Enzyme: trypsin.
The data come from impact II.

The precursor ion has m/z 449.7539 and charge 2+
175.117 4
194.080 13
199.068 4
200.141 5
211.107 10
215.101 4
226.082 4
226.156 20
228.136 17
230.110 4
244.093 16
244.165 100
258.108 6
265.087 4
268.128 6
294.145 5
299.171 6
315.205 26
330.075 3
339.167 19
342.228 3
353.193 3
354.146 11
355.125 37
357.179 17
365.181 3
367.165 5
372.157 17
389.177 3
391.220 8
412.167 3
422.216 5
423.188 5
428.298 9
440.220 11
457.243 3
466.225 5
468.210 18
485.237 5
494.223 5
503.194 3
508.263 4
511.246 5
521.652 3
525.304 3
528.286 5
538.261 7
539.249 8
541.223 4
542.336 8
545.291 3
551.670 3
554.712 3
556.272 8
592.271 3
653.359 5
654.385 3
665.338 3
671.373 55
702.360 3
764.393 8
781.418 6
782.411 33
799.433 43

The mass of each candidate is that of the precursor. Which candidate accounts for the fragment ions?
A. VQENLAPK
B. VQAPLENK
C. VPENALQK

A (VQENLAPK).

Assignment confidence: very high
Fragment annotation: 244.165 (y2), 315.205 (y3), 428.298 (y4), 542.336 (y5), 671.373 (y6), 799.433 (y7), 228.136 (b2), 357.179 (b3), 226.156 (y2-18), 525.304 (y5-17), 653.359 (y6-18), 781.418 (y7-18), 782.411 (y7-17), 391.220 (y7-18^2), 211.107 (b2-17), 339.167 (b3-18), 200.141 (a2), 226.082 (int EN-18), 244.093 (int EN), 258.108 (int QE), 299.171 (int NLA), 354.146 (int QEN-18), 372.157 (int QEN), 485.237 (int QENL)